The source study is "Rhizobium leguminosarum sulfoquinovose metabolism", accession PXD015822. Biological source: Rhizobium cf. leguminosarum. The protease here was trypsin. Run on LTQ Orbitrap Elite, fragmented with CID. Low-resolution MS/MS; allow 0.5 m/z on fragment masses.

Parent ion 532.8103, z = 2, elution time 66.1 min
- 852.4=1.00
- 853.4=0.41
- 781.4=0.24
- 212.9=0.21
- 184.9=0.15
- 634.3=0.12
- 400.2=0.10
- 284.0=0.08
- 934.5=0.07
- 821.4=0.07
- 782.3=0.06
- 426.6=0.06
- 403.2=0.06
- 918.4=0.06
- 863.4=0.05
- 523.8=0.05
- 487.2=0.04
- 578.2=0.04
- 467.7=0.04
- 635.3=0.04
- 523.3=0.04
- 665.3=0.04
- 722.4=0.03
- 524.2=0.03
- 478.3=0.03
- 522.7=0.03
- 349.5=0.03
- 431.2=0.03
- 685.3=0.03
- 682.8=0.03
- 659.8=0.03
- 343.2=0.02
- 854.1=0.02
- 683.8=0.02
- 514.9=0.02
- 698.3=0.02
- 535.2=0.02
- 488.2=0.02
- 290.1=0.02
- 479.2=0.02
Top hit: LVAFFSGPVK
Confidence: near certain
Mods: none
Calculated mass: 1063.6066 Da
Precursor mass error: -0.5 ppm
Backbone bonds with an ion: 7 of 9
Measured neutral mass: 1063.606 Da
Fragment assignments:
- 852.4=1.00 y8
- 853.4=0.41 y8 iso1
- 781.4=0.24 y7
- 212.9=0.21 b2
- 184.9=0.15 a2
- 634.3=0.12 y6
- 400.2=0.10 y4
- 284.0=0.08 b3
- 934.5=0.07 y9-NH3
- 821.4=0.07 ?
- 782.3=0.06 y7 iso1
- 426.6=0.06 ?
- 403.2=0.06 a4
- 918.4=0.06 b9
- 863.4=0.05 ?
- 523.8=0.05 p-H2O++
- 487.2=0.04 y5
- 578.2=0.04 b5
- 467.7=0.04 ?
- 635.3=0.04 y6 iso1
- 523.3=0.04 ?
- 665.3=0.04 b6
- 722.4=0.03 b7
- 524.2=0.03 ?
- 478.3=0.03 ?
- 522.7=0.03 ?
- 349.5=0.03 ?
- 431.2=0.03 b4
- 685.3=0.03 ?
- 682.8=0.03 ?
- 659.8=0.03 ?
- 343.2=0.02 y3
- 854.1=0.02 ?
- 683.8=0.02 ?
- 514.9=0.02 ?
- 698.3=0.02 ?
- 535.2=0.02 ?
- 488.2=0.02 ?
- 290.1=0.02 ?
- 479.2=0.02 ?